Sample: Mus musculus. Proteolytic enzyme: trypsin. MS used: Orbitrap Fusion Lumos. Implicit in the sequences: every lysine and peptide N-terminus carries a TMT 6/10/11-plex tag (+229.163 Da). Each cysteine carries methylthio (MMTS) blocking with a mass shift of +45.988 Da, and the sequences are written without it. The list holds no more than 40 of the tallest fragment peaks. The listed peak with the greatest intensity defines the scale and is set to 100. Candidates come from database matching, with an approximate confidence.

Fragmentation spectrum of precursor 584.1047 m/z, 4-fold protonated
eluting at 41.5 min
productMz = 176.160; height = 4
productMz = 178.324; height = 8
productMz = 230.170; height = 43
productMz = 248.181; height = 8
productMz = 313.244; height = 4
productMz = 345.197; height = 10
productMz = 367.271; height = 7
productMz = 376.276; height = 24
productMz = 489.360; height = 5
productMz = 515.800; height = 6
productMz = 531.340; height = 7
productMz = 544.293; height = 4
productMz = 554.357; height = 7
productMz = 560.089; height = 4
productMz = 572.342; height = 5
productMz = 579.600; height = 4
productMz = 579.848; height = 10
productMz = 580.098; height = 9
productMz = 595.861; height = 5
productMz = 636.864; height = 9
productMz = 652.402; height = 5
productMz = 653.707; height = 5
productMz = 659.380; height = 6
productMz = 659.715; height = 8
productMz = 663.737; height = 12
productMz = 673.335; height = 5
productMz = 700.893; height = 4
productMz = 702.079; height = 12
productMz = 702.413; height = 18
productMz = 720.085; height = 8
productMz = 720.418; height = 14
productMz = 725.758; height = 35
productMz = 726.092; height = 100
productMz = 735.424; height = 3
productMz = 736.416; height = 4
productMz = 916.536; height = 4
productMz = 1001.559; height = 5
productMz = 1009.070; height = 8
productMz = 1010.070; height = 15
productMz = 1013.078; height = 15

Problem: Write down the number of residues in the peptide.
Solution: A total of 12 residues.

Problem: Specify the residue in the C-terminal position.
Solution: The residue is lysine (K).

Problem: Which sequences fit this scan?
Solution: DAQEKLEQAEKK, confident, 99%

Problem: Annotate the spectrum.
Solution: 376.276 is y1 +K; 367.271 is y2++ +K; 531.340 is y5++ +QAE; 595.861 is y6++ +E; 652.402 is y7++ +L; 554.357 is y8+++ +K; 663.737 is y11+++ +AQE; 345.197 is b1 +D; 544.293 is b3 +AQ; 673.335 is b4 +E; 515.800 is b5++ +K; 572.342 is b6++ +L; 636.864 is b7++ +E; 700.893 is b8++ +Q; 736.416 is b9++ +A; 579.600 is precursor-H2O++++; 579.848 is precursor-NH3++++; 230.170 is cleaved tag; 580.098 is precursor-NH3++++ 13C

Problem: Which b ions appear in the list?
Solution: b1, b3, b4, b5, b6, b7, b8 and b9.

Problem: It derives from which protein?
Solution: Tropomyosin beta chain (Tpm2, P58774), residues 66 to 77.

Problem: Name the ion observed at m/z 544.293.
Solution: It is b3 at m/z 544.293: the first 3 residues (DAQ), charge 1+.

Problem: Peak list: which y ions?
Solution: y1, y2, y5, y6, y7, y8 and y11.